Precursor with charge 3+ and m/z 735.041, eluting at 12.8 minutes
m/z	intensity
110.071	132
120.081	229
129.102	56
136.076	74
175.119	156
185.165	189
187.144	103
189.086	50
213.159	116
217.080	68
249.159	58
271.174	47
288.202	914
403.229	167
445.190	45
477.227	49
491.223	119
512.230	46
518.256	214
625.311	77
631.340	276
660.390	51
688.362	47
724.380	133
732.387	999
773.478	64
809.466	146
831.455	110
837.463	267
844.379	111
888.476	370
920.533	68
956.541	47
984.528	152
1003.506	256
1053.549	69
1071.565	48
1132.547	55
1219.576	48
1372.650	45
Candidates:
* VLIM[+15.9949]HGGLFSEDGVTLDDIR	0.99
Modified residues: oxidation on M4 | Molecular formula: C96H155N25O32S | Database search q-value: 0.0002 | Neutral mass: 2202.101 Da
Peak labels:
y6 732.39
y2 288.20
y8 888.48
y5 631.34
b8 837.46
y9 1003.51
immonium F 120.08
y4 518.26
a2 185.17
y3 403.23
y1 175.12
b9 984.53
a8 809.47
b7 724.38
immonium H 110.07
b2 213.16
y7 831.46
b10-H2O 1053.55
b9-CH4SO 920.53
internal SE 217.08
y10 1132.55
internal SE-CO 189.09
b10 1071.57
y11 1219.58
y2-NH3 271.17
a9 956.54
b13 1372.65
internal TLDD 445.19

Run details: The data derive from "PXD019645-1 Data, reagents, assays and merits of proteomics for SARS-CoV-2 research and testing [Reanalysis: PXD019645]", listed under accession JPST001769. Enzyme: trypsin. MS/MS acquired on Orbitrap Fusion Lumos.